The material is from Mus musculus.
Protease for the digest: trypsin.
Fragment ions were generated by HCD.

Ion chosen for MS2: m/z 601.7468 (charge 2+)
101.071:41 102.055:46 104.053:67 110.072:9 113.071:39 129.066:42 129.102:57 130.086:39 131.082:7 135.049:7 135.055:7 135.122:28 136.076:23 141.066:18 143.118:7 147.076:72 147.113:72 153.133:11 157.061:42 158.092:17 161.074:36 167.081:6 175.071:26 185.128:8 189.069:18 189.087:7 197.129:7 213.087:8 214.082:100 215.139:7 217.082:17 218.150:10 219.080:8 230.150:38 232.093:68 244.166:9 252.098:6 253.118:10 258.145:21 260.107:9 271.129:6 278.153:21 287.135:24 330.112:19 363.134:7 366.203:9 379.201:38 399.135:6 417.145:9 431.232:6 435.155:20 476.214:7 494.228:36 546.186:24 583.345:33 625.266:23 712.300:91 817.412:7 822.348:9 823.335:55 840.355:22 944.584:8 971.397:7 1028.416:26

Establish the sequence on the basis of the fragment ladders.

In neutral form, the 2+ precursor at m/z 601.7468 has a mass of 1201.479 Da.

Here is the y series, read from the C-terminus and starting from water plus a proton (19.018):
y1 147.113: +128.095 = K
y2 278.153: +131.040 = M
y3 379.201: +101.048 = T
y4 494.228: +115.027 = D
y5 625.266: +131.038 = M
y6 712.300: +87.034 = S
y7 840.355: +128.055 = Q
y8 971.397: +131.042 = M
y9 1028.416: +57.019 = G
Last y ion to whole peptide (MH+): 174.07 = possibly S + S

b ions: N-terminus first, starting mass one proton (1.007):
b2 175.071: +174.064 = possibly S + S
b3 232.093: +57.022 = G
b4 363.134: +131.041 = M

These singly charged ions give only part of the sequence: [gap 174.064]GMQSMDTMK.

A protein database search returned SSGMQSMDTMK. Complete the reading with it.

SS accounts for the 174.064 gap (calc. 174.064).
Its calculated mass is 1201.478 Da, and the precursor gives 1201.479.

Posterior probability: 99%
Labelled peaks: 101.07 immonium Q, 104.05 immonium M, 129.10 y1-H2O, 130.09 y1-NH3, 147.08 a2, 147.11 y1, 157.06 b2-H2O, 161.07 internal-GM-CO, 175.07 b2, 189.07 internal-GM, 189.09 internal-DT-CO, 214.08 b3-H2O, 217.08 internal-DT, 219.08 internal-SM, 232.09 b3, 260.11 internal-MQ, 278.15 y2, 363.13 b4, 379.20 y3, 435.16 internal-SMDT, 476.21 y4-H2O, 494.23 y4, 625.27 y5, 712.30 y6, 822.35 y7-H2O, 823.34 y7-NH3, 840.36 y7, 971.40 y8, 1028.42 y9